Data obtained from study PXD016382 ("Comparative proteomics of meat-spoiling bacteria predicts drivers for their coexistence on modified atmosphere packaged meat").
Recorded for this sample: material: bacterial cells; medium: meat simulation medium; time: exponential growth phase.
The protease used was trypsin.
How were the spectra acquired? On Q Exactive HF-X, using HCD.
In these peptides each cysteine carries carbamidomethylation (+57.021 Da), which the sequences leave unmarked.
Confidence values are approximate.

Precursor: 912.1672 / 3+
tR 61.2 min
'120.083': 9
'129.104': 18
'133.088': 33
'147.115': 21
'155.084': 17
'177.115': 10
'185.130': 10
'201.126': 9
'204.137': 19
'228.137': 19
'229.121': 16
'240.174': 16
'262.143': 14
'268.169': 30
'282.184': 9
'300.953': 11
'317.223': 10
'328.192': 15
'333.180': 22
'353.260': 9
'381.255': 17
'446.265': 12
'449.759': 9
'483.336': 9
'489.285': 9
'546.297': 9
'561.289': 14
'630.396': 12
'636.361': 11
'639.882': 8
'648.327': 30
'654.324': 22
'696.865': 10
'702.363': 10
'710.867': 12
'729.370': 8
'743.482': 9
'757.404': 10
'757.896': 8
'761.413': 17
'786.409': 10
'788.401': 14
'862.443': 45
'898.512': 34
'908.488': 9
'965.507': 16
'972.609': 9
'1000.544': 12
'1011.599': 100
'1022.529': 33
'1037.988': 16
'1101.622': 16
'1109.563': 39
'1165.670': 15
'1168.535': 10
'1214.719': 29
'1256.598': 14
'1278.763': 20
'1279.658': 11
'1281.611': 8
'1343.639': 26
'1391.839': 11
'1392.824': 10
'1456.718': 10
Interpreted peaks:
147.115: y1
262.143: y2
333.180: y3
446.265: y4
648.327: y6
761.413: y7
908.488: y8
965.507: y9
1022.529: y10
1109.563: y11
1256.598: y12
1343.639: y13
1456.718: y14
862.443: y17++
483.336: b5
898.512: b9
449.759: b9++
1011.599: b10
1165.670: b12
1278.763: b13
639.882: b13++
1391.839: b14
129.104: y1-H2O
177.115: b4-NH3++
155.084: PG internal
185.130: IA internal
201.126: LS internal
229.121: DI internal
268.169: IPG internal
381.255: IPGI internal
120.083: immonium F
Plausible peptides:
  KIAGIATNEIPGILSM[Oxidation]SGGFISDIADK, fairly confident
Chemical formula: C120H200N30O40S; Theoretical neutral mass: 2733.4259 Da; Mass error: +19.7 ppm; Share of listed intensity explained: 60%; Backbone bonds with an ion: 17 of 26; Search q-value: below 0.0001